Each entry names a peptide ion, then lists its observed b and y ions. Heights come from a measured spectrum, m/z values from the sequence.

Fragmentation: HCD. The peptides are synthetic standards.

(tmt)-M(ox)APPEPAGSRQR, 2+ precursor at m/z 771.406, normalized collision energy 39
175.119 | 7500 = y1
303.178 | 2500 = y2
377.206 | 8750 = b1
386.215 | 1250 = y7++
448.243 | 8750 = b2
459.279 | 1250 = y3
499.262 | 2500 = y9++
547.789 | 10000 = y10++
583.307 | 2500 = y11++
997.517 | 2500 = y9
1094.570 | 8750 = y10
1165.607 | 2500 = y11

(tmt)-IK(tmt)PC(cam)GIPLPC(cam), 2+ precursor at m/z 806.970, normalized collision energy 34
179.048 | 1500 = y1
276.101 | 10000 = y2
343.254 | 400 = b1
389.185 | 200 = y3
486.238 | 600 = y4
507.812 | 1700 = b5++
564.354 | 6499 = b6++
612.881 | 1100 = b7++
669.423 | 3701 = b8++
700.512 | 2100 = b2
913.427 | 200 = y8
957.596 | 200 = b4
1014.617 | 1300 = b5
1127.701 | 3101 = b6
1224.754 | 200 = b7
1270.685 | 100 = y9
1337.838 | 1700 = b8

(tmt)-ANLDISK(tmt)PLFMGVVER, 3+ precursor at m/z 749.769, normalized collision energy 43
175.119 | 9600 = y1
301.207 | 4299 = b1
304.162 | 900 = y2
403.230 | 900 = y3
415.250 | 5000 = b2
502.298 | 400 = y4
528.334 | 1899 = b3
559.320 | 1300 = y5
600.871 | 4800 = b7++
643.361 | 10000 = b4
649.398 | 400 = b8++
690.360 | 1200 = y6
702.915 | 500 = y10++
705.940 | 1700 = b9++
746.431 | 700 = y11++
756.445 | 1600 = b5
779.474 | 1500 = b10++
802.973 | 1200 = y12++
837.429 | 1200 = y7
843.477 | 1200 = b6
844.994 | 700 = b11++
873.505 | 1600 = b12++
917.029 | 200 = y14++
923.039 | 300 = b13++
950.513 | 600 = y8
972.573 | 100 = b14++
974.050 | 200 = y15++
1037.095 | 300 = b15++
1047.566 | 5098 = y9
1404.823 | 100 = y10
1491.855 | 300 = y11

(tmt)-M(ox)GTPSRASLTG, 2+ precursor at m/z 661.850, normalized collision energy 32
177.087 | 2500 = y2
290.171 | 600 = y3
377.203 | 2800 = y4
434.227 | 700 = b2
438.234 | 2000 = b6++
473.753 | 600 = y10++
517.269 | 1200 = b8++
535.275 | 3601 = b3
573.811 | 2100 = b9++
604.341 | 1100 = y6
624.334 | 4199 = b10++
691.373 | 300 = y7
719.360 | 600 = b5
788.426 | 10000 = y8
889.474 | 1300 = y9
946.495 | 8901 = y10
1146.614 | 400 = b9